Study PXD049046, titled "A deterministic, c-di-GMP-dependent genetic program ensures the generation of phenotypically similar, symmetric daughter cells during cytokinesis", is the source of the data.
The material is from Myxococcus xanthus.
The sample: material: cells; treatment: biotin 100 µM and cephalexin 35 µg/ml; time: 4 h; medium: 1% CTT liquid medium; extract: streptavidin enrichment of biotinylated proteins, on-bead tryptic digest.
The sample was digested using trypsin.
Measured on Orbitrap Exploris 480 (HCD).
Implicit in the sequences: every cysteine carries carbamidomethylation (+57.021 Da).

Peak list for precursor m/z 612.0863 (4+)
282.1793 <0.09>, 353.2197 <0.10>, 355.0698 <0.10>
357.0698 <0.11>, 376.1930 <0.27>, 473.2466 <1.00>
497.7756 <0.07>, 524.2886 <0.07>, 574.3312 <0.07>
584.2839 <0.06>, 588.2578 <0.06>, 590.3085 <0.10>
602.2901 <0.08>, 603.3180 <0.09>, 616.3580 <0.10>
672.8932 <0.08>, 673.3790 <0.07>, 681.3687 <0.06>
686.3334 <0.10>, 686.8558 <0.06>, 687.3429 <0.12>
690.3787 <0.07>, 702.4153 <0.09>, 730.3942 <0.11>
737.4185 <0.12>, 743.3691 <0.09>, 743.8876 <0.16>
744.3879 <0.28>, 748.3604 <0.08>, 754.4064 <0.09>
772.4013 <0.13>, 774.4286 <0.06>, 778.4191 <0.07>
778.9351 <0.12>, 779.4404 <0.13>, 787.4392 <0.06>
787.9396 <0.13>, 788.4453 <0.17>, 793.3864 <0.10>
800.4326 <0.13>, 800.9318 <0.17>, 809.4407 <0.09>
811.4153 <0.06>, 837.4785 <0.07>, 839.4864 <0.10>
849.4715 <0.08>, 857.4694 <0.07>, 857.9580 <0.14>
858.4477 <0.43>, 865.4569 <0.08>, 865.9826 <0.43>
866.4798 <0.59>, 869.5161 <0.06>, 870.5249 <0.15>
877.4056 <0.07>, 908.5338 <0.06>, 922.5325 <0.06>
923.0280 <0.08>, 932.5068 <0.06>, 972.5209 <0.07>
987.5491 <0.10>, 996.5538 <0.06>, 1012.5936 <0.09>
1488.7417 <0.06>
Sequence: IAGLFERPPLHLETVGLEPGSGR, 99%
Mods: none | Chemical formula: C110H177N31O32 | Explained intensity: 47% | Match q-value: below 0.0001 | Organism: Myxococcus xanthus | Observed mass: 2444.316 Da
Annotation: [(473.2466, "y5"), (866.4798, "b8-H2O"), (865.9826, "b16^2"), (376.1930, "y4"), (788.4453, "b14^2 isotope"), (779.4404, "b14-H2O^2 isotope"), (772.4013, "y8"), (787.9396, "b14^2"), (737.4185, "b13^2"), (778.9351, "b14-H2O^2"), (616.3580, "b11^2"), (754.4064, "y21^3"), (672.8932, "b12^2"), (602.2901, "y6"), (923.0280, "b17^2 isotope"), (857.4694, "b16-NH3^2"), (837.4785, "b15^2"), (972.5209, "y10"), (787.4392, "b7"), (922.5325, "b17^2"), (584.2839, "y6-H2O")]